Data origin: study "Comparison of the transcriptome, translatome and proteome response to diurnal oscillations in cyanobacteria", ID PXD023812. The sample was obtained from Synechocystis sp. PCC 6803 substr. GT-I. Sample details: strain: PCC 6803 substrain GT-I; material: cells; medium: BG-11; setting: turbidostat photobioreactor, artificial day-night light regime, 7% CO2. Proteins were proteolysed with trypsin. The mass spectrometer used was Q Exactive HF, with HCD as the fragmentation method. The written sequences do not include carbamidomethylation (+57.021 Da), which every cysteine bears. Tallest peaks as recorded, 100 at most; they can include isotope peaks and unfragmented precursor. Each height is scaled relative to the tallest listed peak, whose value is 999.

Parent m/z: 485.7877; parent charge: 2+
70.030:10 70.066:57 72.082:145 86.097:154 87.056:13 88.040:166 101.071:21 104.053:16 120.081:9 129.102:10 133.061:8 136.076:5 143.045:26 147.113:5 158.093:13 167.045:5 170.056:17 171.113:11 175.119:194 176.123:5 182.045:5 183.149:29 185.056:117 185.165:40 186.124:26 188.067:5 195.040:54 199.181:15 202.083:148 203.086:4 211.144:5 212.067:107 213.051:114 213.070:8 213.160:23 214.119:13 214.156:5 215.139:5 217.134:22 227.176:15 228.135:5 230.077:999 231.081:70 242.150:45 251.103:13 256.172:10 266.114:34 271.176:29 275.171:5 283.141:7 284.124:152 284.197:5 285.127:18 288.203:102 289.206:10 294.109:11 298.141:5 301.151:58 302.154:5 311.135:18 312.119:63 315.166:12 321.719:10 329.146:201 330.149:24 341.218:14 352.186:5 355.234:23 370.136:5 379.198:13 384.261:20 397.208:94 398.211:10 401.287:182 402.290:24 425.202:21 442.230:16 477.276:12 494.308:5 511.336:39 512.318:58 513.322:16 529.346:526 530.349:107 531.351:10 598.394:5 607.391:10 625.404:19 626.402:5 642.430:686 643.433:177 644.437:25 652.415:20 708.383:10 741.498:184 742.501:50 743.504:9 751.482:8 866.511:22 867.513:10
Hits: {"DNVLQLIR": 0.99}
Mods: none
Calculated mass: 969.5607 Da
Matched intensity: 85%
Cleavages seen: 6 of 7
Source protein: Exopolysaccharide export protein (epsB, P72877)
Location: 321-328
Species: Synechocystis sp.
Fragment ions:
72.082  Imm-V
86.097  Imm-L/I
87.056  Imm-N
88.040  a1
101.071  Imm-Q
158.093  y1-NH3
175.119  y1
176.123  y1 iso1
185.165  int. VL-CO
186.124  int. NV-CO
199.181  int. LI-CO
202.083  a2
203.086  a2 iso1
212.067  b2-H2O
213.051  b2-NH3
213.070  b2-H2O iso1
213.160  int. VL
214.119  int. NV
214.156  int. LQ-CO
227.176  int. LI
230.077  b2
231.081  b2 iso1
242.150  int. LQ
271.176  y2-NH3
288.203  y2
289.206  y2 iso1
301.151  a3
302.154  a3 iso1
311.135  b3-H2O
312.119  b3-NH3
321.719  y5²⁺
329.146  b3
330.149  b3 iso1
341.218  int. VLQ
355.234  int. LQL
384.261  y3-NH3
401.287  y3
402.290  y3 iso1
425.202  b4-NH3
442.230  b4
477.276  precursor-NH3²⁺
511.336  y4-H2O
512.318  y4-NH3
513.322  y4-NH3 iso1
529.346  y4
530.349  y4 iso1
531.351  y4 iso2
625.404  y5-NH3
626.402  y5-NH3 iso1
642.430  y5
643.433  y5 iso1
644.437  y5 iso2
741.498  y6
742.501  y6 iso1
743.504  y6 iso2